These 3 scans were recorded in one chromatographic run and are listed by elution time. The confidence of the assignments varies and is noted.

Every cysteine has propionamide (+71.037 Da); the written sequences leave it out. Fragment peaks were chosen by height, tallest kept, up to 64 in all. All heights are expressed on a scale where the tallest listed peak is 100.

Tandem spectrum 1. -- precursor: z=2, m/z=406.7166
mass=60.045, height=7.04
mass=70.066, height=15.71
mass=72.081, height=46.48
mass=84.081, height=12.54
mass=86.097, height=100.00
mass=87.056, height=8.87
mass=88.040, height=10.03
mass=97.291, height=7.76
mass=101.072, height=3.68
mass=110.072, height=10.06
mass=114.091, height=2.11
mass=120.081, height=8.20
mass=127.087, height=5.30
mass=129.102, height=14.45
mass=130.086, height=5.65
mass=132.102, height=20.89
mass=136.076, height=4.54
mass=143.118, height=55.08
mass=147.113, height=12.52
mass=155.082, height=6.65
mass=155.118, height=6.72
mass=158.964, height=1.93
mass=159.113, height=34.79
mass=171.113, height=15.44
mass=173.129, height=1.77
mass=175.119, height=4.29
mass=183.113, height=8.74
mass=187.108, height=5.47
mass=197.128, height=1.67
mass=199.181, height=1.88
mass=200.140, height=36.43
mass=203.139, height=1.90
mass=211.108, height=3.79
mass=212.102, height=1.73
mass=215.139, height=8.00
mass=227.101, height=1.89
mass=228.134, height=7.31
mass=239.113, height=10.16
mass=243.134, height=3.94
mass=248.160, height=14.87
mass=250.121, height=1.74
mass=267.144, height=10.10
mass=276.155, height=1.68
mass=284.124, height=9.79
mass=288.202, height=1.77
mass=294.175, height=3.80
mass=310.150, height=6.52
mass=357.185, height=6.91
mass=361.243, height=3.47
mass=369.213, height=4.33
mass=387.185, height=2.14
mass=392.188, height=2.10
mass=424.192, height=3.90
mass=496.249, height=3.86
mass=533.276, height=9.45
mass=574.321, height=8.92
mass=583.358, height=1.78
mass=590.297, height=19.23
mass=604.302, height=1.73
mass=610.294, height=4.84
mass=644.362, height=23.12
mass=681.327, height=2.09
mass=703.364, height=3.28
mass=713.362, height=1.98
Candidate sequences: no reliable match

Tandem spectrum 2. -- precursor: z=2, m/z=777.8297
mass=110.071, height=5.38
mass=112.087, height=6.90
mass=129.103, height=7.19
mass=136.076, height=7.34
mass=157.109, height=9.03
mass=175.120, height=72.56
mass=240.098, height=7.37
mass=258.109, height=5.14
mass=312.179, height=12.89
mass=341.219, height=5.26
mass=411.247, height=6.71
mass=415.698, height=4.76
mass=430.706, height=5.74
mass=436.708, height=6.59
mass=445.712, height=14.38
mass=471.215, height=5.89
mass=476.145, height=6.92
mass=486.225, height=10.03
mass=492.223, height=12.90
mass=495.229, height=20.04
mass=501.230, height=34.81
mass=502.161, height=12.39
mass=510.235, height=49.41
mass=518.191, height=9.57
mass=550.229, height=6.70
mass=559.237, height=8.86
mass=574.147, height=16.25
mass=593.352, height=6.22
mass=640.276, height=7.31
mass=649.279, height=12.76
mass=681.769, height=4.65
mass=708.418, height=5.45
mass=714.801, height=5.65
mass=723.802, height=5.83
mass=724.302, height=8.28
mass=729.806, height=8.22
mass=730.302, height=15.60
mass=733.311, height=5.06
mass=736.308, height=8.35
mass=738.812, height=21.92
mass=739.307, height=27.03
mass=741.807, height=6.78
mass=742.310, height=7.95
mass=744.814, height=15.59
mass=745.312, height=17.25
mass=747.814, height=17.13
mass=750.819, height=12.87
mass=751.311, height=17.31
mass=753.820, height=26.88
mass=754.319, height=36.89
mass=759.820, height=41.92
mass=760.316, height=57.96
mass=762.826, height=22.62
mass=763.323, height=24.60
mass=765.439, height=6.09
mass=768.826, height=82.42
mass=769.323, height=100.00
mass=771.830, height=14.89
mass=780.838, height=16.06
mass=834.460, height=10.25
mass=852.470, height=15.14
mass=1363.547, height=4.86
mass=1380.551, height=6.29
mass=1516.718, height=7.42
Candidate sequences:
#1 QEYDESGPSIVHR and a calcium ion in place of two protons (+37.947 Da), position not fixed by the fragments (0.90)
Peaks accounted for:
mass=110.071, height=5.38 <immonium H>
mass=112.087, height=6.90 <immonium R-NH3>
mass=129.103, height=7.19 <unknown>
mass=136.076, height=7.34 <immonium Y>
mass=157.109, height=9.03 <y(1)-H2O>
mass=175.120, height=72.56 <y(1)>
mass=240.098, height=7.37 <b(2)-H2O>
mass=258.109, height=5.14 <b(2)>
mass=312.179, height=12.89 <y(2)>
mass=341.219, height=5.26 <unknown>
mass=411.247, height=6.71 <y(3)>
mass=415.698, height=4.76 <unknown>
mass=430.706, height=5.74 <unknown>
mass=436.708, height=6.59 <unknown>
mass=445.712, height=14.38 <unknown>
mass=471.215, height=5.89 <unknown>
mass=476.145, height=6.92 <unknown>
mass=486.225, height=10.03 <unknown>
mass=492.223, height=12.90 <unknown>
mass=495.229, height=20.04 <unknown>
mass=501.230, height=34.81 <unknown>
mass=502.161, height=12.39 <unknown>
mass=510.235, height=49.41 <unknown>
mass=518.191, height=9.57 <unknown>
mass=550.229, height=6.70 <unknown>
mass=559.237, height=8.86 <y(10)-NH3²⁺>
mass=574.147, height=16.25 <b(4)>
mass=593.352, height=6.22 <y(5)-H2O>
mass=640.276, height=7.31 <y(11)-H2O²⁺>
mass=649.279, height=12.76 <y(11)²⁺>
mass=681.769, height=4.65 <b(12)-H2O²⁺>
mass=708.418, height=5.45 <y(6)>
mass=714.801, height=5.65 <unknown>
mass=723.802, height=5.83 <unknown>
mass=724.302, height=8.28 <unknown>
mass=729.806, height=8.22 <unknown>
mass=730.302, height=15.60 <unknown>
mass=733.311, height=5.06 <unknown>
mass=736.308, height=8.35 <unknown>
mass=738.812, height=21.92 <unknown>
mass=739.307, height=27.03 <unknown>
mass=741.807, height=6.78 <unknown>
mass=742.310, height=7.95 <unknown>
mass=744.814, height=15.59 <unknown>
mass=745.312, height=17.25 <unknown>
mass=747.814, height=17.13 <unknown>
mass=750.819, height=12.87 <unknown>
mass=751.311, height=17.31 <unknown>
mass=753.820, height=26.88 <unknown>
mass=754.319, height=36.89 <unknown>
mass=759.820, height=41.92 <unknown>
mass=760.316, height=57.96 <unknown>
mass=762.826, height=22.62 <unknown>
mass=763.323, height=24.60 <unknown>
mass=765.439, height=6.09 <y(7)>
mass=768.826, height=82.42 <prec-H2O²⁺>
mass=769.323, height=100.00 <prec-NH3²⁺>
mass=771.830, height=14.89 <unknown>
mass=780.838, height=16.06 <unknown>
mass=834.460, height=10.25 <y(8)-H2O>
mass=852.470, height=15.14 <y(8)>
mass=1363.547, height=4.86 <unknown>
mass=1380.551, height=6.29 <b(12)>
mass=1516.718, height=7.42 <unknown>

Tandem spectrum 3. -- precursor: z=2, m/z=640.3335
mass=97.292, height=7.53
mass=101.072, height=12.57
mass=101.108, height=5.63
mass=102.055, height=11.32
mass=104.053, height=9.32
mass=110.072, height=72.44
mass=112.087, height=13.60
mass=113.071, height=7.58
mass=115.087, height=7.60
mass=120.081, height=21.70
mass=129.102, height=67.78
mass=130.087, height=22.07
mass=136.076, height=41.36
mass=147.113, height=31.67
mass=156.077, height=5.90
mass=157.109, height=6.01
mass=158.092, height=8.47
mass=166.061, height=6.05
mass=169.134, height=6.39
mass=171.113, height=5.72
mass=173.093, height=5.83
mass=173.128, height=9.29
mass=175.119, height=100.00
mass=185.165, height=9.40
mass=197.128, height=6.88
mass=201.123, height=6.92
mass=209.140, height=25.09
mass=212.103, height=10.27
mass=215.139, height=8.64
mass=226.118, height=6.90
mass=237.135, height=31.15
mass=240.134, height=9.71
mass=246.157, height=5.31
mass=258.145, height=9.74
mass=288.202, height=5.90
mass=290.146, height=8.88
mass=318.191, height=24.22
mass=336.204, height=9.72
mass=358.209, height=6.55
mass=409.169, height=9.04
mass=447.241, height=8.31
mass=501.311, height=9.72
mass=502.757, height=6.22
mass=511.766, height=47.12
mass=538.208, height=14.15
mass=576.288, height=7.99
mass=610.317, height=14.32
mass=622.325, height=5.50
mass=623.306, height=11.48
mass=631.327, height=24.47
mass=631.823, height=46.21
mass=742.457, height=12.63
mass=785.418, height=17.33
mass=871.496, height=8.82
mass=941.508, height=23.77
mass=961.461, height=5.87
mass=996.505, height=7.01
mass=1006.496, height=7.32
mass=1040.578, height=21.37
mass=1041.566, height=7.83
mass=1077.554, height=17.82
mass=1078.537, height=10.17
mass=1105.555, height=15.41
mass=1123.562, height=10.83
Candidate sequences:
#1 KEEELQAALAR with a sodium ion in place of a proton (+21.982 Da); the site is not settled (0.90)
Peaks accounted for:
mass=97.292, height=7.53 <unknown>
mass=101.072, height=12.57 <immonium Q>
mass=101.108, height=5.63 <a(1)>
mass=102.055, height=11.32 <immonium E>
mass=104.053, height=9.32 <unknown>
mass=110.072, height=72.44 <unknown>
mass=112.087, height=13.60 <immonium R-NH3>
mass=113.071, height=7.58 <unknown>
mass=115.087, height=7.60 <unknown>
mass=120.081, height=21.70 <unknown>
mass=129.102, height=67.78 <unknown>
mass=130.087, height=22.07 <unknown>
mass=136.076, height=41.36 <unknown>
mass=147.113, height=31.67 <unknown>
mass=156.077, height=5.90 <unknown>
mass=157.109, height=6.01 <y(1)-H2O>
mass=158.092, height=8.47 <y(1)-NH3>
mass=166.061, height=6.05 <unknown>
mass=169.134, height=6.39 <unknown>
mass=171.113, height=5.72 <unknown>
mass=173.093, height=5.83 <unknown>
mass=173.128, height=9.29 <unknown>
mass=175.119, height=100.00 <y(1)>
mass=185.165, height=9.40 <unknown>
mass=197.128, height=6.88 <unknown>
mass=201.123, height=6.92 <unknown>
mass=209.140, height=25.09 <unknown>
mass=212.103, height=10.27 <unknown>
mass=215.139, height=8.64 <unknown>
mass=226.118, height=6.90 <unknown>
mass=237.135, height=31.15 <unknown>
mass=240.134, height=9.71 <b(2)-H2O>
mass=246.157, height=5.31 <y(2)>
mass=258.145, height=9.74 <b(2)>
mass=288.202, height=5.90 <unknown>
mass=290.146, height=8.88 <unknown>
mass=318.191, height=24.22 <unknown>
mass=336.204, height=9.72 <unknown>
mass=358.209, height=6.55 <unknown>
mass=409.169, height=9.04 <b(3)>
mass=447.241, height=8.31 <unknown>
mass=501.311, height=9.72 <y(5)>
mass=502.757, height=6.22 <y(9)-H2O²⁺>
mass=511.766, height=47.12 <y(9)²⁺>
mass=538.208, height=14.15 <b(4)>
mass=576.288, height=7.99 <y(10)²⁺>
mass=610.317, height=14.32 <unknown>
mass=622.325, height=5.50 <unknown>
mass=623.306, height=11.48 <unknown>
mass=631.327, height=24.47 <prec-H2O²⁺>
mass=631.823, height=46.21 <prec-NH3²⁺>
mass=742.457, height=12.63 <y(7)>
mass=785.418, height=17.33 <unknown>
mass=871.496, height=8.82 <y(8)>
mass=941.508, height=23.77 <unknown>
mass=961.461, height=5.87 <unknown>
mass=996.505, height=7.01 <unknown>
mass=1006.496, height=7.32 <unknown>
mass=1040.578, height=21.37 <unknown>
mass=1041.566, height=7.83 <unknown>
mass=1077.554, height=17.82 <a(10)>
mass=1078.537, height=10.17 <unknown>
mass=1105.555, height=15.41 <b(10)>
mass=1123.562, height=10.83 <unknown>

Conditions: The sample originates from Homo sapiens. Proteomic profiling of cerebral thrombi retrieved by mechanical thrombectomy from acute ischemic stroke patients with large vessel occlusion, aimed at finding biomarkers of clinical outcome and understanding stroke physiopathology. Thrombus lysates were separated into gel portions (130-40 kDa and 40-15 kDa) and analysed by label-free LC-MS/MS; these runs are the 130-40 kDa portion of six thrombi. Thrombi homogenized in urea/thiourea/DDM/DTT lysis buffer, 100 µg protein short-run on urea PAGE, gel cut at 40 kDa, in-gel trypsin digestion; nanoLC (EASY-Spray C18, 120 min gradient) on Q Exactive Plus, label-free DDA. Sample details: material: cerebral thrombus; clinical group: acute ischemic stroke with large vessel occlusion; treatment: mechanical thrombectomy; extract: gel portion 130-40 kDa, in-gel tryptic digest. Protease: trypsin. The spectra were recorded with HCD fragmentation.